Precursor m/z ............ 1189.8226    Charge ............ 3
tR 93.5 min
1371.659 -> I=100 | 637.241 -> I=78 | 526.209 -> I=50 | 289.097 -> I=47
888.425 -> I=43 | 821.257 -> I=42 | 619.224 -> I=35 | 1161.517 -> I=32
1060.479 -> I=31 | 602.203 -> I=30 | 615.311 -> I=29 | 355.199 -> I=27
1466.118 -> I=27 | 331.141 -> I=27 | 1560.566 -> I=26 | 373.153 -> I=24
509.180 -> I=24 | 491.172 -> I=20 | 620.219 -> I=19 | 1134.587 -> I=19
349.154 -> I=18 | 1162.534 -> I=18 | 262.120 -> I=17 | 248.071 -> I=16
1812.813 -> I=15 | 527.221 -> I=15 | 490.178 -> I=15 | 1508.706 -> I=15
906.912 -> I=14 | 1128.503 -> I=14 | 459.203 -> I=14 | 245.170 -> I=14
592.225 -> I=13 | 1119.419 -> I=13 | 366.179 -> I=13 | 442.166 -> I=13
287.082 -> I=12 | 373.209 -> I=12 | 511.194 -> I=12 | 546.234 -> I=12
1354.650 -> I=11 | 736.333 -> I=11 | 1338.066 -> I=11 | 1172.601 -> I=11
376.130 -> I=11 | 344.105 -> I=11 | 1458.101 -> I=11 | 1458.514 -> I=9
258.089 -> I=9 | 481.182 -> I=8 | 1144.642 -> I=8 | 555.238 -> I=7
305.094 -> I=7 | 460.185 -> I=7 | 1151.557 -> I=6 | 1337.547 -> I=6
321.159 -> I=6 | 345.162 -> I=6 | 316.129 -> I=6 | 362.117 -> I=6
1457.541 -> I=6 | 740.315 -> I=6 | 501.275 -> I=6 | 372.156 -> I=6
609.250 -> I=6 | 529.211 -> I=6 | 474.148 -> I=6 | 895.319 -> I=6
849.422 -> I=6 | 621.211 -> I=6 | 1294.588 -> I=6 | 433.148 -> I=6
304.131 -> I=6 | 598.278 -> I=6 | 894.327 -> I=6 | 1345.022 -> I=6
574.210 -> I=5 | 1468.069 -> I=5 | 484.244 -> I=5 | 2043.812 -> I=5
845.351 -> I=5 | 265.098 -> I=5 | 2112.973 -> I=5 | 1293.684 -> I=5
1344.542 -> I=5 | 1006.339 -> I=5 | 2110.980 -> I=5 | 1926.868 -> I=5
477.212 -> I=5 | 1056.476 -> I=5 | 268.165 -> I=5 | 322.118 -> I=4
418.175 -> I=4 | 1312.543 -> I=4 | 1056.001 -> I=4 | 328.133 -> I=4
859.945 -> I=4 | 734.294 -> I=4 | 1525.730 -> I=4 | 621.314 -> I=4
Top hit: FGGSC[Carbamidomethyl]QPC[Carbamidomethyl]SC[Carbamidomethyl]NSN[Deamidated]GQLGSC[Carbamidomethyl]HPLTGDC[Carbamidomethyl]INQEPK, medium; else FGGSC[Carbamidomethyl]QPC[Carbamidomethyl]SC[Carbamidomethyl]N[Deamidated]SNGQLGSC[Carbamidomethyl]HPLTGDC[Carbamidomethyl]INQEPK, very low; else FGGSC[Carbamidomethyl]QPC[Carbamidomethyl]SC[Carbamidomethyl]NSNGQ[Deamidated]LGSC[Carbamidomethyl]HPLTGDC[Carbamidomethyl]INQEPK, very low
Protein: Laminin subunit alpha-3 (LAMA3, Q16787)
Position in protein: 1780-1811
Observed mass: 3566.446 Da
Labelled peaks, taking the likeliest candidate:
SC[Carbamidomethyl] internal: 248.071
b3: 262.120
GSC[Carbamidomethyl]-H2O internal: 287.082
C[Carbamidomethyl]Q internal: 289.097
GSC[Carbamidomethyl] internal: 305.094
a4: 321.159
b4-H2O: 331.141
SC[Carbamidomethyl]N-H2O internal: 344.105
b4: 349.154
y3-H2O: 355.199
SC[Carbamidomethyl]N internal: 362.117
NQE internal: 372.156
y3: 373.209
SC[Carbamidomethyl]Q internal: 376.130
LGSC[Carbamidomethyl] internal: 418.175
GSC[Carbamidomethyl]Q internal: 433.148
y4-NH3: 484.244
b5-H2O: 491.172
y4: 501.275
b5: 509.180
y5-NH3: 598.278
a6: 609.250
y5: 615.311
b6-H2O: 619.224
b6-NH3: 620.219
b6: 637.241
b7: 734.294
y7: 888.425
b8: 894.327
y16^2: 906.912
y19^2: 1056.001
y9: 1060.479
y10: 1161.517
y24^2: 1337.547
y12-NH3: 1354.650
y12: 1371.659
y26^2: 1466.118
b27-H2O^2: 1468.069
y13: 1508.706
y16: 1812.813
y19: 2110.980

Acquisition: Derived from Homo sapiens. Recorded for this sample: material: cell line; strain: CAOV3. Digest: trypsin. For these spectra the fragmentation method was HCD.